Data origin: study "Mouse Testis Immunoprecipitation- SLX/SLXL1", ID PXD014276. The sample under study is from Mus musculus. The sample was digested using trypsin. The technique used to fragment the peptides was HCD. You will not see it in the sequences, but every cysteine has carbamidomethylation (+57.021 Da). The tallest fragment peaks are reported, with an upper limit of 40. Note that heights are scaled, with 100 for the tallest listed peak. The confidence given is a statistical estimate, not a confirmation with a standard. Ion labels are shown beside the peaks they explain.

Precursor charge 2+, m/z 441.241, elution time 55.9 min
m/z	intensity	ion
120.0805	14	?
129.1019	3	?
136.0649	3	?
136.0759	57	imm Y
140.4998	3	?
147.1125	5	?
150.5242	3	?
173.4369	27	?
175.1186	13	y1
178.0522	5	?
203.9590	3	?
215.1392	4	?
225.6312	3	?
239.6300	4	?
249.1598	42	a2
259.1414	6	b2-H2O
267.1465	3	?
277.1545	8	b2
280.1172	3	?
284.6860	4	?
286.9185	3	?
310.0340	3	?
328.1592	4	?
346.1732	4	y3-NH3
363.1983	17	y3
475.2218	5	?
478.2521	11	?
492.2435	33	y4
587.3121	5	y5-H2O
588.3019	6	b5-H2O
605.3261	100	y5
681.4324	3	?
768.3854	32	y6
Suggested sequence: LYLESTR, 0.99
Mods: none
Monoisotopic mass: 880.4654 Da
Intensity explained: 73%
Backbone bonds with an ion: 5 of 6
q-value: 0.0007
From protein: Polyglutamylase complex subunit TTLL1 (Ttll1, Q91V51)
Residues: 267-273
Organism: Mus musculus
Order taken from the database: S5-T6